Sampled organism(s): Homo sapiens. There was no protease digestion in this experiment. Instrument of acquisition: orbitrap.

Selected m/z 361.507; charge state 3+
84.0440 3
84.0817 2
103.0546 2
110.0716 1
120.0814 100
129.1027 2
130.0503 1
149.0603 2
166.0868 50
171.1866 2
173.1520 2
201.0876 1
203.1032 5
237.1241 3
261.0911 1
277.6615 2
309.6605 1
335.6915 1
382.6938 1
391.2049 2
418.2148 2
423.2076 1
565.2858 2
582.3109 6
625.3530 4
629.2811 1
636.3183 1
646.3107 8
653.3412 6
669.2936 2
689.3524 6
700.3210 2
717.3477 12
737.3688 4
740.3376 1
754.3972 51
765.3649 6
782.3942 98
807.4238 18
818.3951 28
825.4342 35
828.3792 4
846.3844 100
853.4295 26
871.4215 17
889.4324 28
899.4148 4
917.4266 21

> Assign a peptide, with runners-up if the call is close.
  RM(ox)RGEAEAF	very high, 98%

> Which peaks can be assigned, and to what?
imm(E-H2O)	84.04
imm(F)	120.08
y1+	166.09
int. EA	201.09
y2+	237.12
b5-CH4SO+	582.31
b5-NH3+	629.28
b5+	646.31
a6+	689.35
b6-NH3+	700.32
b6+	717.35
b7-CH4SO+	782.39
a7+	818.40
b7-H2O+	828.38
b7+	846.38
b8-CH4SO+	853.43
a8+	889.43
b8-H2O+	899.41
b8+	917.43

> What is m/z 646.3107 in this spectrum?
The signal at m/z 646.3107 corresponds to b5+, namely the first 5 residues (RMRGE), charge 1+.

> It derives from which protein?
Flotillin-1 (FLOT1, O75955), residues 317 to 325.

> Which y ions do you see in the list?
y1 and y2.

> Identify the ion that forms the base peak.
The peak at m/z 846.3844 is the ion b7+, which here means the first 7 residues (RMRGEAE), charge 1+.